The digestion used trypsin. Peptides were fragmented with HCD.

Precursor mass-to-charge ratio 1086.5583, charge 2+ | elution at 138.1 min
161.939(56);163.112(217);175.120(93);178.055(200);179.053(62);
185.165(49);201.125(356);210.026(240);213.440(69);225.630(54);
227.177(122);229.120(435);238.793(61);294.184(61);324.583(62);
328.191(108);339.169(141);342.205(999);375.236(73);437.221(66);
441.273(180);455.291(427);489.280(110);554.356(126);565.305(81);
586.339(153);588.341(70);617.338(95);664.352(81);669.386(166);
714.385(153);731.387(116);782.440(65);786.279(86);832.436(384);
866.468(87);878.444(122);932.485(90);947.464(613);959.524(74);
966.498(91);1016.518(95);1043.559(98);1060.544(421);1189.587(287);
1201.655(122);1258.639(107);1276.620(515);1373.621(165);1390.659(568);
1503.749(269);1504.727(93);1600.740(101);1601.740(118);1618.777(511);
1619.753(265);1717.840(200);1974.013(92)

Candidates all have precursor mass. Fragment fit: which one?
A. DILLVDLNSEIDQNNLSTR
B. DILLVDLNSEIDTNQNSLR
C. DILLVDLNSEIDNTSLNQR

Option B.

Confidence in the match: 99%
Fragment matches: 342.205 b3, 947.464 y8, 1390.659 y12, 1276.620 y11, 1618.777 y14, 229.120 b2, 455.291 b4, 1060.544 y9, 832.436 y7, 201.125 a2, 1189.587 y10, 1503.749 y13, 1717.840 y15, 441.273 int LLVD, 669.386 b6, 1373.621 y12-17, 554.356 b5, 227.177 int IL, 1601.740 y14-17, 731.387 y6, 489.280 y4, 328.191 int LVD, 617.338 y5, 175.120 y1, 375.236 y3